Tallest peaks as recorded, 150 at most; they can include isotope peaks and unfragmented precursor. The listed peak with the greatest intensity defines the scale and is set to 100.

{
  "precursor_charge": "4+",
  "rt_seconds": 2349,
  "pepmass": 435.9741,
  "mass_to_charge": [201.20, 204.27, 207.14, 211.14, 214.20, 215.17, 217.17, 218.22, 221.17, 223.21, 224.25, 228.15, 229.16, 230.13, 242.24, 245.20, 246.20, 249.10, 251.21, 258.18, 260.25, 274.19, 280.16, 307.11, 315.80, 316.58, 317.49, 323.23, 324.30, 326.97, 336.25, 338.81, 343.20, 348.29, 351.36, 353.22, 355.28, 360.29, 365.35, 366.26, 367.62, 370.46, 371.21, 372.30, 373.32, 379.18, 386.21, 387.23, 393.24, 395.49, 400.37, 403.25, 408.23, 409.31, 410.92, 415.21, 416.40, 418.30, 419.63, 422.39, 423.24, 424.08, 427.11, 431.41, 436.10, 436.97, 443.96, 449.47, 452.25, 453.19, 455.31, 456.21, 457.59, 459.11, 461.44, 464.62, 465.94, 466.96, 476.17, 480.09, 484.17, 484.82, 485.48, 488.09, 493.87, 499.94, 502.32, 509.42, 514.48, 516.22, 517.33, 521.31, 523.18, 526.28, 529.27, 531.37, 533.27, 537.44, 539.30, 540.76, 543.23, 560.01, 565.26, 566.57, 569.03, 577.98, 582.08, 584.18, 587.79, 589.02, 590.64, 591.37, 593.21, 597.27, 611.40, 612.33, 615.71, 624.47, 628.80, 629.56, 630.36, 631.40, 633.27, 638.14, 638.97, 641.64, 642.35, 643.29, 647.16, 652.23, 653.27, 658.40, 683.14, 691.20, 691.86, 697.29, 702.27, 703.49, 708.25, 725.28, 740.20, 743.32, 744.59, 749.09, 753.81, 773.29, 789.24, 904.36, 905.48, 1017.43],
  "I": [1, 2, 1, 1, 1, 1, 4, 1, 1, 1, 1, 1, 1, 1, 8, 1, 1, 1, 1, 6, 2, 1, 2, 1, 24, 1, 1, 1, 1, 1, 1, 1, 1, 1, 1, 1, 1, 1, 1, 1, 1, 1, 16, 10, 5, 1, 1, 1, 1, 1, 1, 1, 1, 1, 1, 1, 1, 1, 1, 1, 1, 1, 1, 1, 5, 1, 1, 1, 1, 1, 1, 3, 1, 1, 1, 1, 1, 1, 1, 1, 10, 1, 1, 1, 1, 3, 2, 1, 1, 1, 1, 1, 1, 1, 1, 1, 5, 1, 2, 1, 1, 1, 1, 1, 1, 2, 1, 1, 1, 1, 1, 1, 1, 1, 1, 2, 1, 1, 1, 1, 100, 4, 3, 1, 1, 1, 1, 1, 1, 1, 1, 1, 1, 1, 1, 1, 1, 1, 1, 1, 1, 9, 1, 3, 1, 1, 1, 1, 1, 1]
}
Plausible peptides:
1. MIDVQHIDHSFTIGK	0.90
Molecular formula: C77H121N21O23S; Calculated mass: 1739.8665 Da; Precursor error: +0.5 ppm; Bonds covered: 3 of 14; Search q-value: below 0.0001; Taxon: Bacillus subtilis; Neutral mass: 1739.867 Da; Residues whose order the peaks leave open: M1-I2, D3-Q5, H6-I13, G14-K15
What each peak is: y2 204.27, a2 217.17, y10++ 577.98, y13++ 749.09

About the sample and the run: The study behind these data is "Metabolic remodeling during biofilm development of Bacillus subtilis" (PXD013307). Sample source (organism): Bacillus subtilis subsp. subtilis NCIB 3610 = ATCC 6051 = DSM 10. Conditions of this sample: strain: NCIB 3610; material: pellicle biofilm cells; time: 28 h. Enzyme used for proteolysis: trypsin. Note that fragmentation was by HCD. Fragments were measured at unit resolution, so match them within 0.5 m/z.